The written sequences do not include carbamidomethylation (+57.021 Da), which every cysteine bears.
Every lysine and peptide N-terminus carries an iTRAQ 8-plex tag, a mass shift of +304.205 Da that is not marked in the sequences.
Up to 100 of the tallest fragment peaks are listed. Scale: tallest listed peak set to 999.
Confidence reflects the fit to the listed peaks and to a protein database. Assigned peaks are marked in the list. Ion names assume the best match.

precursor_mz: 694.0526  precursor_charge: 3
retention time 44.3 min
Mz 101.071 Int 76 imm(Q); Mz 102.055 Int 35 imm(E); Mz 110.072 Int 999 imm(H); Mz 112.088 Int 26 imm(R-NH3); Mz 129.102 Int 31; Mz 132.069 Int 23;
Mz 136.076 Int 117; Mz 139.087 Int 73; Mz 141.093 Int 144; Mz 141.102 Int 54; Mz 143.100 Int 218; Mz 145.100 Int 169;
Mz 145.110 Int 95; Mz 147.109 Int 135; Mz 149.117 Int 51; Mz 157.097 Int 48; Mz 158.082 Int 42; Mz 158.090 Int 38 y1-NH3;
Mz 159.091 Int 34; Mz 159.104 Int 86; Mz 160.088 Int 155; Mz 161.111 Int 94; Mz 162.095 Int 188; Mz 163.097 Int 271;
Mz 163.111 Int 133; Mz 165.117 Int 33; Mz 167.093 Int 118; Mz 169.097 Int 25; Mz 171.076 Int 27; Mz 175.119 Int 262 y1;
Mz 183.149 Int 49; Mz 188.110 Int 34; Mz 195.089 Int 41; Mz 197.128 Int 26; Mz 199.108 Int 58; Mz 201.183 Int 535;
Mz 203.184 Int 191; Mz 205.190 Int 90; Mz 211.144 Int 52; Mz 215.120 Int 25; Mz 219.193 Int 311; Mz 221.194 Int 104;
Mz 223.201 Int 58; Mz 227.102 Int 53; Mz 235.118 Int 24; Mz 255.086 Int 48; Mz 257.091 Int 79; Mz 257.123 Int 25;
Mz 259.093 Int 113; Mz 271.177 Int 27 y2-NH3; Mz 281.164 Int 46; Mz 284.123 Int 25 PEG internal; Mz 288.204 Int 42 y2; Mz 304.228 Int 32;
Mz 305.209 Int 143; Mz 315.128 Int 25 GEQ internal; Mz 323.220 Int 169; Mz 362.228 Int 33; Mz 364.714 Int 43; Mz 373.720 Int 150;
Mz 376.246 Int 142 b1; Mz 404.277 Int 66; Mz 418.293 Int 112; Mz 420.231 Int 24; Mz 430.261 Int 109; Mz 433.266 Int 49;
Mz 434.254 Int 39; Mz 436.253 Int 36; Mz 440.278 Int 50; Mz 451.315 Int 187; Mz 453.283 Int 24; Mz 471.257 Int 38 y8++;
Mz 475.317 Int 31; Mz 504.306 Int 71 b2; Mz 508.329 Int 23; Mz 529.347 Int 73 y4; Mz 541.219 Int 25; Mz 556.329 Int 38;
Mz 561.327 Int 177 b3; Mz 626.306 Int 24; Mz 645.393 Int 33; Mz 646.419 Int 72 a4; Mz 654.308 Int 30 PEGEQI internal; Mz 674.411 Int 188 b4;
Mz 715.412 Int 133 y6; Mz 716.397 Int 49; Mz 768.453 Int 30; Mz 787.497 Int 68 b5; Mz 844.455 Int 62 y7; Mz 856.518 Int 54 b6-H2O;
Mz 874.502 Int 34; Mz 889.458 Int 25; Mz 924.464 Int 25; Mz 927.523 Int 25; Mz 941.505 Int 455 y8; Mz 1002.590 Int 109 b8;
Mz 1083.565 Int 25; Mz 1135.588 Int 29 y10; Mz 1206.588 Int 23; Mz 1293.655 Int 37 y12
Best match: AQGLLSAGHPEGEQIIR
Certainty: almost certain, 99%
Other contenders: nothing close
PTMs: only the fixed ones; Molecular formula: C83[13C]7H150N27[15N]O28; Precursor error: -1.0 ppm; Bonds covered: 13 of 16; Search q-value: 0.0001; From protein: Spectrin beta chain, erythrocytic (SPTB, P11277); Taxon: Homo sapiens; Stretches of unproven order: S6-A7, G12-E13, Q14-I15

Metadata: organism=Homo sapiens. Sample details: material: uterosacral ligament connective tissue. For digestion, trypsin was used. The experiment used Q Exactive as its mass spectrometer.